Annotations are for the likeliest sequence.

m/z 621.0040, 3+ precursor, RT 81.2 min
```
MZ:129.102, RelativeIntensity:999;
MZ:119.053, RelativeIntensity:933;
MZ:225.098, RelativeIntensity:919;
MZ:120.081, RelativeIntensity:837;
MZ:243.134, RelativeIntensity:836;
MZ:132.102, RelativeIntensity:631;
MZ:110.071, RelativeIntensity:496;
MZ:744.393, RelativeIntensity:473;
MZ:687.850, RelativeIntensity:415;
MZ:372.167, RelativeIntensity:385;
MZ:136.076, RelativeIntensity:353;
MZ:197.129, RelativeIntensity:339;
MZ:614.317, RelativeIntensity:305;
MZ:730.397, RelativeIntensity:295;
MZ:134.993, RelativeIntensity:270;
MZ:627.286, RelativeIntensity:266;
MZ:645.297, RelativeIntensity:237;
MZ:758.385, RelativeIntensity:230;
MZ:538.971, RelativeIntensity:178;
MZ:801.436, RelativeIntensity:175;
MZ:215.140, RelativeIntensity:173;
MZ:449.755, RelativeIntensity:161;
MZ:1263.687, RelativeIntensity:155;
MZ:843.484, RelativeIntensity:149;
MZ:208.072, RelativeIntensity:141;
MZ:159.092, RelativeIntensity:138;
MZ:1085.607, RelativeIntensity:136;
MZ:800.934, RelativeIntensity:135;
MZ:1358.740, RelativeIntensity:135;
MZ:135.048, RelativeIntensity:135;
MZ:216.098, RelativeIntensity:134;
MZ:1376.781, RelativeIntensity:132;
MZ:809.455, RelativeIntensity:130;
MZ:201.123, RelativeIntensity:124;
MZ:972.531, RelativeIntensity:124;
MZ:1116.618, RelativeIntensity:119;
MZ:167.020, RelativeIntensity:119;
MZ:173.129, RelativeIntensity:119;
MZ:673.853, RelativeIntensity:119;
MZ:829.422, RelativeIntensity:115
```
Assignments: 225.098 is b2; 120.081 is immonium F; 243.134 is y2-H2O; 132.102 is y1; 110.071 is immonium H; 744.393 is b13^2; 687.850 is b12^2; 372.167 is b3; 614.317 is b11^2; 627.286 is b6-H2O; 645.297 is b6; 758.385 is b7; 801.436 is b14^2+i; 1085.607 is y9-H2O; 800.934 is b14^2; 829.422 is b8
Best hit: SHFSSVLAQNRFLLEL
Confidence: 99%
PTMs: none
Theoretical neutral mass: 1859.9894 Da
Error: +0.4 ppm
Matched intensity: 54%
From protein: Ribonuclease inhibitor (RNH1, P13489)
Residues: 331-346
Precursor neutral mass: 1859.990 Da
Residues the ladder does not order: S1-H2, S4-V6, Q9-R11

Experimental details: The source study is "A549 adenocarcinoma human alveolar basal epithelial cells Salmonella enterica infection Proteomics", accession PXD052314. The study covers Escherichia coli and Homo sapiens. Sample details: strain: A549; material: cells. The peptides were measured without protease digestion. Spectra were recorded on Orbitrap Exploris 480 using HCD fragmentation.